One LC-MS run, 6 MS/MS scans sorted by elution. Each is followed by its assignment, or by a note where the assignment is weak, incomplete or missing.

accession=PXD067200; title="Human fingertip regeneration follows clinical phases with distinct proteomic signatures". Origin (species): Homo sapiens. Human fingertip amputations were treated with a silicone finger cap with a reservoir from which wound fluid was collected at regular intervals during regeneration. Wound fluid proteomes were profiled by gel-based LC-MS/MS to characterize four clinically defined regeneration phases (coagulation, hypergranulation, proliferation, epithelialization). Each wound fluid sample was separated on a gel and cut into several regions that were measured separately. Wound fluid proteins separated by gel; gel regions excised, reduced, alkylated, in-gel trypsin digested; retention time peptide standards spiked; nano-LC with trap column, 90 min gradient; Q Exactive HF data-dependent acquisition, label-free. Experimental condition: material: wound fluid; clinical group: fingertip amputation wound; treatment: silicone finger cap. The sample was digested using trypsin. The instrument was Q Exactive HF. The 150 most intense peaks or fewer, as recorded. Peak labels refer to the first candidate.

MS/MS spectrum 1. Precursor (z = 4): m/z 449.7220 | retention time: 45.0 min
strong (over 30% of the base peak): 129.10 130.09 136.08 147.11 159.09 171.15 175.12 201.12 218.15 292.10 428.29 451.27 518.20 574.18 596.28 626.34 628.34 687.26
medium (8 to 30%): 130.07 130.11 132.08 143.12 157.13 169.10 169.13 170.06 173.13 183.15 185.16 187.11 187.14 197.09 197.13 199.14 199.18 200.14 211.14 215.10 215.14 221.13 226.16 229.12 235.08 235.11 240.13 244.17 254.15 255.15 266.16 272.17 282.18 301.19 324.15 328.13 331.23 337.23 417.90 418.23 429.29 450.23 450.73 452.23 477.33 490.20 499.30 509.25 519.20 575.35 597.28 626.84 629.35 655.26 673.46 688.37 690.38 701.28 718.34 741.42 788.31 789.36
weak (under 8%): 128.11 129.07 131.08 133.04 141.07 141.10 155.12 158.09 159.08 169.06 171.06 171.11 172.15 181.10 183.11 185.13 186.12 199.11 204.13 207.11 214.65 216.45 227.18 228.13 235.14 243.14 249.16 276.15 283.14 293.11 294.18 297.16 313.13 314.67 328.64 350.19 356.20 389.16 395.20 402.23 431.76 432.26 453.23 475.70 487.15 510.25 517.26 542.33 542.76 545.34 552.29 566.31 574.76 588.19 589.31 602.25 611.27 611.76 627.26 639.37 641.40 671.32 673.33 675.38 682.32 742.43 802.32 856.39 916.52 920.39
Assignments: 129.10 (y1-18) | 130.09 (y1-17) | 130.11 (y1-18 iso1) | 147.11 (y1) | 159.09 (imm(W)) | 200.14 (y2-18) | 201.12 (y2-17) | 214.65 (y4^2) | 218.15 (y2) | 235.08 (b2) | 282.18 (int. PIA) | 292.10 (b3) | 293.11 (b3 iso1) | 328.13 (b6^2) | 328.64 (b6^2 iso1) | 331.23 (y3) | 389.16 (b4) | 428.29 (y4) | 429.29 (y4 iso1) | 490.20 (a5) | 518.20 (b5) | 519.20 (b5 iso1) | 575.35 (y5) | 602.25 (b10-18^2) | 611.27 (b10^2) | 655.26 (b6) | 690.38 (y6)
Assignment: HN(-nh3)GPEHWHKDFPIAK
Probability: 70%
Alternative assignments: none of these - 30%

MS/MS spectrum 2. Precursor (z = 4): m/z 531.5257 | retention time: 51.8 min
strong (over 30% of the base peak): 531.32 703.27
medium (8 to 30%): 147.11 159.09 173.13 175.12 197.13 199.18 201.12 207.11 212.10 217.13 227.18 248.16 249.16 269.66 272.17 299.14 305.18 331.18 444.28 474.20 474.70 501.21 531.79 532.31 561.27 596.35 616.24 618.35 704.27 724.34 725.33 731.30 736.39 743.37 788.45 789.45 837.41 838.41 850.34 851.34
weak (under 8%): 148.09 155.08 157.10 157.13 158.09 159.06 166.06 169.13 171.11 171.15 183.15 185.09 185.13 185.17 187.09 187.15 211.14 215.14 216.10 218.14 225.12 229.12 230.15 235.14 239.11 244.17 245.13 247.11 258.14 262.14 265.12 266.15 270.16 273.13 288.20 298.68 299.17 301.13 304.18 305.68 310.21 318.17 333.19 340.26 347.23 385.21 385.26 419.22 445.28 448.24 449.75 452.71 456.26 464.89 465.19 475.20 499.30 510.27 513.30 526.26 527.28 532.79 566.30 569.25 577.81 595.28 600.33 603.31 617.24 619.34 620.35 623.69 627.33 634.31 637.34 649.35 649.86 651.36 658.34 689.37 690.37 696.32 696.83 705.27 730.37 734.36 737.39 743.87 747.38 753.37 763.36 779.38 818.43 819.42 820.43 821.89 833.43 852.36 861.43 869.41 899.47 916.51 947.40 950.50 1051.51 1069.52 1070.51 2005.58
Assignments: 147.11 (y1) | 230.15 (y2-18) | 248.16 (y2) | 249.16 (y2 iso1) | 347.23 (y3) | 444.28 (y4) | 449.75 (y9-18^2) | 464.89 (b12^3) | 513.30 (y5-18) | 527.28 (y10^2) | 577.81 (y11^2) | 595.28 (b10-18^2) | 600.33 (y6-18) | 618.35 (y6) | 627.33 (y12^2) | 696.83 (b12^2) | 753.37 (b13^2) | 788.45 (y8) | 899.47 (y9-17) | 916.51 (y9) | 1070.51 (b9)
Assignment: HKVYAC(cam)E(-h2o)VTHQGLSSPVTK
Probability: 75%
Alternative assignments: HKVYAC(cam)EVT(-h2o)HQGLSSPVTK - 5%; none of these - 20%

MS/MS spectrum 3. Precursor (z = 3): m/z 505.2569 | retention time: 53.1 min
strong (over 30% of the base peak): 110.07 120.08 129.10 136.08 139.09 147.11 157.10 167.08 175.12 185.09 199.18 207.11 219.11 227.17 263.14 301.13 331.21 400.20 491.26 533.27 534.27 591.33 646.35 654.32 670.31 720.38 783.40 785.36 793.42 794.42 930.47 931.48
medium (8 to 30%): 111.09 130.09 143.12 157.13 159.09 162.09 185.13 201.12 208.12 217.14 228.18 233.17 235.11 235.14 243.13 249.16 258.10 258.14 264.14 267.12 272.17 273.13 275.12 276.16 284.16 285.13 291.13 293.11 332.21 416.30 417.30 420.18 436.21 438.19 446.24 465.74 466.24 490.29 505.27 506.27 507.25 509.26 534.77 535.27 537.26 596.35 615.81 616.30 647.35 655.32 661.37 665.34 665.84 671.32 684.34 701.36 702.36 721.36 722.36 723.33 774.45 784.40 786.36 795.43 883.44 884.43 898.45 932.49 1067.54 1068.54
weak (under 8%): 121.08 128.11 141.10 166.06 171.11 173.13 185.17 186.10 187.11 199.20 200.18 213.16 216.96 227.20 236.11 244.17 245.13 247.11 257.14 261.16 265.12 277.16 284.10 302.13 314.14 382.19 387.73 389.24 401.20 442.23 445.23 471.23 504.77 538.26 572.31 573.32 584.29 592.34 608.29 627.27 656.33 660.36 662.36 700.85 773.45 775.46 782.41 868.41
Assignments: 110.07 (imm(H)) | 120.08 (imm(F)) | 121.08 (imm(F) iso1) | 136.08 (imm(Y)) | 143.12 (int. AV-28) | 157.10 (a2) | 167.08 (b2-18) | 171.11 (int. AV) | 173.13 (int. IS-28) | 175.12 (y1) | 185.09 (b2) | 186.10 (b2 iso1) | 201.12 (int. IS) | 233.17 (int. FI-28) | 235.14 (int. VY-28) | 257.14 (int. HF-28) | 261.16 (int. FI) | 263.14 (int. VY) | 264.14 (int. VY iso1) | 273.13 (int. YH-28) | 275.12 (int. HH) | 284.16 (b3) | 285.13 (int. HF) | 301.13 (int. YH) | 302.13 (int. YH iso1) | 331.21 (y3) | 332.21 (y3 iso1) | 400.20 (int. VYH) | 401.20 (int. VYH iso1) | 438.19 (int. YHH) | 446.24 (y4) | 465.74 (y8^2) | 466.24 (y8^2 iso1) | 471.23 (int. AVYH) | 491.26 (b8^2) | 533.27 (y5) | 534.27 (y5 iso1) | 535.27 (int. HHFI) | 537.26 (int. VYHH) | 538.26 (int. VYHH iso1) | 584.29 (b5) | 615.81 (y10^2) | 616.30 (y10^2 iso1) | 646.35 (y6) | 647.35 (y6 iso1) | 665.34 (y11^2) | 665.84 (y11^2 iso1) | 700.85 (y12^2) | 701.36 (y12^2 iso1) | 793.42 (y7) | 794.42 (y7 iso1) | 795.43 (y7 iso2) | 868.41 (b7) | 930.47 (y8) | 931.48 (y8 iso1) | 932.49 (y8 iso2) | 1067.54 (y9) | 1068.54 (y9 iso1)
Assignment: (ac)-AAVYHHFISDGVR
Probability: 80%
Alternative assignments: none of these - 20%

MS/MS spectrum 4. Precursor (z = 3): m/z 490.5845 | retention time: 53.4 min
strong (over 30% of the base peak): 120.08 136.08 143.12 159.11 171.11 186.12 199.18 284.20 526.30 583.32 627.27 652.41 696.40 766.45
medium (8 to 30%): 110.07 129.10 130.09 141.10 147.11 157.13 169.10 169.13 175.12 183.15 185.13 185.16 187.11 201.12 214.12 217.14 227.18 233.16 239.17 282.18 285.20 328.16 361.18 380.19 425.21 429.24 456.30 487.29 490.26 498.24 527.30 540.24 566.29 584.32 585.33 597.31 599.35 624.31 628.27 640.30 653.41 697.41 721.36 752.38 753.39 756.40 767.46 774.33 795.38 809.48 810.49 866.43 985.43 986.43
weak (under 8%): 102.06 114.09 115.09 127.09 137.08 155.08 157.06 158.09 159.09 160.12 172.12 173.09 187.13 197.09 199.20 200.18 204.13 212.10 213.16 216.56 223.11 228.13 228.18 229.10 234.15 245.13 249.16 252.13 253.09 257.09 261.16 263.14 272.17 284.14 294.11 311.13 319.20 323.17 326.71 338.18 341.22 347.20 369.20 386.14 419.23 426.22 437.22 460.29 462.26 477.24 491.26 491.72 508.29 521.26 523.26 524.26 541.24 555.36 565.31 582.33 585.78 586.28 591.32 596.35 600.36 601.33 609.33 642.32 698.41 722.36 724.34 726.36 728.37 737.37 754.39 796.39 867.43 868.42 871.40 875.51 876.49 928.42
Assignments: 120.08 (imm(F)) | 136.08 (imm(Y)) | 137.08 (imm(Y) iso1) | 158.09 (y1-17) | 159.11 (a2) | 160.12 (a2 iso1) | 169.10 (b2-18) | 175.12 (y1) | 187.11 (b2) | 212.10 (int. GGP) | 282.18 (b3-18) | 338.18 (y2) | 425.21 (y3) | 426.22 (y3 iso1) | 523.26 (b10^2) | 540.24 (y4) | 541.24 (y4 iso1) | 582.33 (b6-17) | 585.78 (y10^2) | 586.28 (y10^2 iso1) | 599.35 (b6) | 600.36 (b6 iso1) | 627.27 (y5) | 628.27 (y5 iso1) | 642.32 (y11^2) | 696.40 (b7) | 697.41 (b7 iso1) | 698.41 (b7 iso2) | 774.33 (y6) | 871.40 (y7) | 928.42 (y8) | 985.43 (y9) | 986.43 (y9 iso1)
Assignment: SVLK(cam)GGPFSDSYR
Probability: 75%
Alternative assignments: none of these - 25%

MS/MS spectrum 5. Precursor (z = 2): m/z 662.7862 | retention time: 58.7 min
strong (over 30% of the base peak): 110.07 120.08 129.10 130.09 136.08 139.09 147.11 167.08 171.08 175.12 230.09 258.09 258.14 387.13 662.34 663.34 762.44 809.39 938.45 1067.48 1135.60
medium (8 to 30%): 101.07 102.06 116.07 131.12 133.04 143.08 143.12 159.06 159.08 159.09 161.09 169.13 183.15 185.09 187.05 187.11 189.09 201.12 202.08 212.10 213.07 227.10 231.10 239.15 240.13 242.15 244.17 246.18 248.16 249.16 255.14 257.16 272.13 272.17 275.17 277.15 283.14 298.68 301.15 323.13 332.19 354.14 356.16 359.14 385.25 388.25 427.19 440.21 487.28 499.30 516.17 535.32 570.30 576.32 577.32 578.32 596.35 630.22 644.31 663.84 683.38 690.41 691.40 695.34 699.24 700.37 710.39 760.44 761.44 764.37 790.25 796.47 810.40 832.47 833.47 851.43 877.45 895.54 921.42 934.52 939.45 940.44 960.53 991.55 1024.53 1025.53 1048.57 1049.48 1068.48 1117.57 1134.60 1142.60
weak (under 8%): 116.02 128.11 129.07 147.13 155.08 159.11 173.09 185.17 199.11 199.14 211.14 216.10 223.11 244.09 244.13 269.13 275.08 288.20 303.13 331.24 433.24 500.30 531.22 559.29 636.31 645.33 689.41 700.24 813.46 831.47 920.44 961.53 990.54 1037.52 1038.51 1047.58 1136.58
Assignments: 101.07 (imm(Q)) | 102.06 (imm(E)) | 120.08 (imm(F)) | 129.10 (y1-18) | 130.09 (y1-17) | 133.04 (imm(C(cam))) | 147.11 (y1) | 159.06 (a1) | 187.05 (b1) | 230.09 (a2) | 231.10 (a2 iso1) | 257.16 (y2-18) | 258.09 (b2) | 258.14 (y2-17) | 275.17 (y2) | 359.14 (a3) | 387.13 (b3) | 388.25 (y3) | 516.17 (b4) | 535.32 (y4) | 630.22 (b5) | 695.34 (y5) | 790.25 (b6) | 809.39 (y6) | 810.40 (y6 iso1) | 920.44 (y7-18) | 921.42 (y7-17) | 938.45 (y7) | 939.45 (y7 iso1) | 1049.48 (y8-18) | 1067.48 (y8) | 1068.48 (y8 iso1)
Assignment: (+26)-C(cam)AEENC(cam)FIQK
Probability: 90%
PTMs: an acetaldehyde adduct on the N-terminus, carbamidomethylation on C1 and carbamidomethylation on C6; Theoretical neutral mass: 1323.5588 Da; Error: -0.7 ppm; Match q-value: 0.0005; Taxon: Homo sapiens

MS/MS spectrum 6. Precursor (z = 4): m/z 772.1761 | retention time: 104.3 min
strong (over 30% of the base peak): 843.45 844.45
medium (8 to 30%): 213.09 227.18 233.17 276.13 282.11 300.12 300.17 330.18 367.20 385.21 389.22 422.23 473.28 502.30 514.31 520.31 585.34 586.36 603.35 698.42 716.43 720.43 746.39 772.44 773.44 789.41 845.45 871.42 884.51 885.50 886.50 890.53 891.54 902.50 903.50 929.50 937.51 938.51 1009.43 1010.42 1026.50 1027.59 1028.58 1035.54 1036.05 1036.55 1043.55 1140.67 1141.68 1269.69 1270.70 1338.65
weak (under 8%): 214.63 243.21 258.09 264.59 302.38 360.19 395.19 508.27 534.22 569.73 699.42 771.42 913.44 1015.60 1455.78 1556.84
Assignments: 276.13 (b2) | 282.11 (int. PDS-18) | 300.12 (int. PDS) | 389.22 (b3) | 502.30 (b4) | 514.31 (int. LTLW) | 585.34 (b5-18) | 603.35 (b5) | 698.42 (b6-18) | 699.42 (b6-18 iso1) | 716.43 (b6) | 884.51 (b7-18) | 885.50 (b7-18 iso1) | 886.50 (y15^2) | 902.50 (b7) | 903.50 (b7 iso1) | 937.51 (y24^3) | 1015.60 (b8) | 1141.68 (y10)
Assignment: FQILTLWLPDSLTTWEIHGLSLSK(cm)TK
Probability: 30%
Alternative assignments: none of these - 70%